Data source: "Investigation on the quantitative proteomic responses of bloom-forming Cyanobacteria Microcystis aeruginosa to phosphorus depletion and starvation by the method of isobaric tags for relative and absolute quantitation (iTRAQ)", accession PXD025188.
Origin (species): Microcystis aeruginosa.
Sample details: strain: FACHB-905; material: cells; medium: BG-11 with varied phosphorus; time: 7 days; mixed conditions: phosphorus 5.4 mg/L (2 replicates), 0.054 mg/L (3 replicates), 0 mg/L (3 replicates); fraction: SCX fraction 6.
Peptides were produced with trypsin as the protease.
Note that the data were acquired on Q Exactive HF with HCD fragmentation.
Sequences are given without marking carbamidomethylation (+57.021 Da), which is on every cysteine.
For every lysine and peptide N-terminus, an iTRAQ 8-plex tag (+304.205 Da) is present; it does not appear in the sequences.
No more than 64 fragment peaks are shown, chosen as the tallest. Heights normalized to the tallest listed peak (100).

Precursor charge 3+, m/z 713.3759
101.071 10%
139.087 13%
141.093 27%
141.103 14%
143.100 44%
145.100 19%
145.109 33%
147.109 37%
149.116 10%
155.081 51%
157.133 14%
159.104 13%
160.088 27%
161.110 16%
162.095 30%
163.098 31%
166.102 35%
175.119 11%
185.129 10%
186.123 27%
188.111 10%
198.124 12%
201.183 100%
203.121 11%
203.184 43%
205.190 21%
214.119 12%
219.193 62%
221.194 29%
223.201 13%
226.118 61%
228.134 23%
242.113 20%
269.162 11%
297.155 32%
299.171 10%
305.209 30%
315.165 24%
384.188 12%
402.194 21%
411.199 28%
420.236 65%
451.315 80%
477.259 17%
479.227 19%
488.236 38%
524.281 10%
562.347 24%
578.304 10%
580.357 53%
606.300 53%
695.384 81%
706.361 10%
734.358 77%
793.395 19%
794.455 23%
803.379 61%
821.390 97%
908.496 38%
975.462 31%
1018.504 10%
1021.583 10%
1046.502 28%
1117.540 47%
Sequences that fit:
#1 DGEQSPGAALNVDEK	99%
Elemental formula: C76[13C]14H148N24[15N]2O33 | Precursor mass error: -2.5 ppm | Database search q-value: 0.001 | Source protein: 2-isopropylmalate synthase (leuA, B0JGK2) | Organism: Microcystis aeruginosa | Precursor neutral mass: 2137.106 Da
Fragment matches:
101.071 10% [Imm-Q]
139.087 13% [unassigned]
141.093 27% [unassigned]
141.103 14% [unassigned]
143.100 44% [unassigned]
145.100 19% [unassigned]
145.109 33% [unassigned]
147.109 37% [unassigned]
149.116 10% [unassigned]
155.081 51% [internal-PG]
157.133 14% [internal-AL-CO]
159.104 13% [unassigned]
160.088 27% [unassigned]
161.110 16% [unassigned]
162.095 30% [unassigned]
163.098 31% [unassigned]
166.102 35% [unassigned]
175.119 11% [unassigned]
185.129 10% [internal-AL]
186.123 27% [internal-NV-CO]
188.111 10% [unassigned]
198.124 12% [unassigned]
201.183 100% [unassigned]
203.121 11% [unassigned]
203.184 43% [unassigned]
205.190 21% [unassigned]
214.119 12% [internal-NV]
219.193 62% [unassigned]
221.194 29% [unassigned]
223.201 13% [unassigned]
226.118 61% [internal-PGA]
228.134 23% [internal-LN]
242.113 20% [internal-SPG]
269.162 11% [unassigned]
297.155 32% [internal-PGAA]
299.171 10% [internal-ALN]
305.209 30% [whole tag]
315.165 24% [unassigned]
384.188 12% [unassigned]
402.194 21% [unassigned]
411.199 28% [unassigned]
420.236 65% [b(1)]
451.315 80% [y(1)]
477.259 17% [b(2)]
479.227 19% [unassigned]
488.236 38% [unassigned]
524.281 10% [internal-PGAALN]
562.347 24% [y(2)-H2O]
578.304 10% [a(3)]
580.357 53% [y(2)]
606.300 53% [b(3)]
695.384 81% [y(3)]
706.361 10% [a(4)]
734.358 77% [b(4)]
793.395 19% [a(5)]
794.455 23% [y(4)]
803.379 61% [b(5)-H2O]
821.390 97% [b(5)]
908.496 38% [y(5)]
975.462 31% [b(7)]
1018.504 10% [a(8)]
1021.583 10% [y(6)]
1046.502 28% [b(8)]
1117.540 47% [b(9)]